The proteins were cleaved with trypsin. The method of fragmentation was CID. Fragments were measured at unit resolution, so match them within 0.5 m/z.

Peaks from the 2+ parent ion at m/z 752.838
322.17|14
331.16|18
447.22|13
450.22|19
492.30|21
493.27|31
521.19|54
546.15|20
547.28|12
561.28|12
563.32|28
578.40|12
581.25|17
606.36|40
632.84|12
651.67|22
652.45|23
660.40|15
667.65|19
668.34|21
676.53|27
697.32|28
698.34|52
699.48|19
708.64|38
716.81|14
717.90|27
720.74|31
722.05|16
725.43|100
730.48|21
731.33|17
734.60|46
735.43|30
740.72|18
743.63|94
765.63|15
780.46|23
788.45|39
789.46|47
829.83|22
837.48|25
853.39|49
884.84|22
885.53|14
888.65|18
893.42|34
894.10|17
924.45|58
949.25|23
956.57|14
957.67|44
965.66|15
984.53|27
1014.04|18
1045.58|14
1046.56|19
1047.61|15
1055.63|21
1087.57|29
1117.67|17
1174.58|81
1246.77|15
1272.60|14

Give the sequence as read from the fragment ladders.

Since the precursor at m/z 752.838 has charge 2+, its neutral mass is 1503.661 Da.

y ions, from the C-terminus, starting at water plus a proton (19.018):
y2 322.17: +303.15 = perhaps F + R, or M(+15.99) + R (order unknown)
y3 450.22: +128.05 = K/Q
y4 521.19: +70.97 = A
y5 668.34: +147.15 = F
y6 725.43: +57.09 = G
y7 853.39: +127.96 = K/Q
y8 924.45: +71.06 = A
y9 1087.57: +163.12 = Y
y10 1174.58: +87.01 = S
Interval from the last y ion to the full peptide (MH+): 330.09 = a gap of unknown composition

The b-ion series, read from the N-terminus, with a start of 1.007 (one proton):
b? 331.16: +330.15 = a gap of unknown composition
b? 581.25: +250.09 = perhaps H + L/I, or S + Y (order unknown)
b? 652.45: +71.20 = A
b? 780.46: +128.01 = K/Q
b? 837.48: +57.02 = G
b? 984.53: +147.05 = F
b? 1055.63: +71.10 = A
Mass difference, last b ion to MH+ minus H2O: 431.03 = a gap of unknown composition

Together the steps give <gap 330.15>SYA(K/Q)GFA(K/Q)<gap 303.15>, with each open stretch written as its mass.

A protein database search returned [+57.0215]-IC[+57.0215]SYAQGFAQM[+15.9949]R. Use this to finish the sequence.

Gap 330.15 -> [+57.0215]-IC[+57.0215] (330.136)
Gap 303.15 -> M[+15.9949]R (303.137)
Calculated mass 1503.660 Da; observed 1503.661 Da.

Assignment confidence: 0.85
Peak identities:
725.43  y6
743.63  p-H2O++
1174.58  y10
924.45  y8
521.19  y4
853.39  y7
1087.57  y9
563.32  b4-H2O
984.53  b8
837.48  b7
652.45  b5
780.46  b6
1055.63  b9
668.34  y5
450.22  y3
331.16  b2
581.25  b4
322.17  y2